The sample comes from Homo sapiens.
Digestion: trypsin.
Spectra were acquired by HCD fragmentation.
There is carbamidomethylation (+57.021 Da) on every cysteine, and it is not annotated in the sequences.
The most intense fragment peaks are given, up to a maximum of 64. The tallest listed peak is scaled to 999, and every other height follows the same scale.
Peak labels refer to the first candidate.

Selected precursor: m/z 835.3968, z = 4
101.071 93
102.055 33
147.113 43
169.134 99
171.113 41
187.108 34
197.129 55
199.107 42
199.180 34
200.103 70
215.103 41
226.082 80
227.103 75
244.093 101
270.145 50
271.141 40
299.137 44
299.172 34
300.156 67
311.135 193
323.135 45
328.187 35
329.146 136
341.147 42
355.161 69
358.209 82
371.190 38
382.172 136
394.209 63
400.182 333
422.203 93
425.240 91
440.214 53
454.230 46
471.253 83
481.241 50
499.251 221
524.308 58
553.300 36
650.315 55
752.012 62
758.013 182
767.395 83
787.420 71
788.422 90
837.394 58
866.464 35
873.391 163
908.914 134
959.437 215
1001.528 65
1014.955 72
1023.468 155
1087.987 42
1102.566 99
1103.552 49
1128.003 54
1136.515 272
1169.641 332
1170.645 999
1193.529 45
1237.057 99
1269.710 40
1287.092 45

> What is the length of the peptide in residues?
31 residues in total.

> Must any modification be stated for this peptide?
No, none.

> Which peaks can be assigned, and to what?
y1 +K (147.113), y6++ (394.209), y16++ (873.391), y17++ +A (908.914), y18++ +T (959.437), y19++ +Q (1023.468), y20++ +E (1087.987), y21++ +P (1136.515), y21+++ (758.013), y22++ +N (1193.529), y23++ +S (1237.057), b2 +EN (244.093), b3 +P (341.147), b4 +V (440.214), b5 +L (553.300), b7 +DV (767.395), b8 +V (866.464), y19-NH3++ (1014.955), y21-NH3++ (1128.003), b2-H2O (226.082), b3-H2O (323.135), b4-H2O (422.203), b6-H2O (650.315), a1 (102.055), int SNP (299.137), int VLD (328.187), int PEQ (355.161), int PVLD (425.240), int PVLDV (524.308), Q immonium (101.071)

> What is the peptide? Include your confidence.
ENPVLDVVSNPEQTAGEERGDGNSGFNEHLK 0.99

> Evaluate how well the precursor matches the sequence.
The calculated m/z equals 835.3935; accordingly, the error equals +4.0 ppm.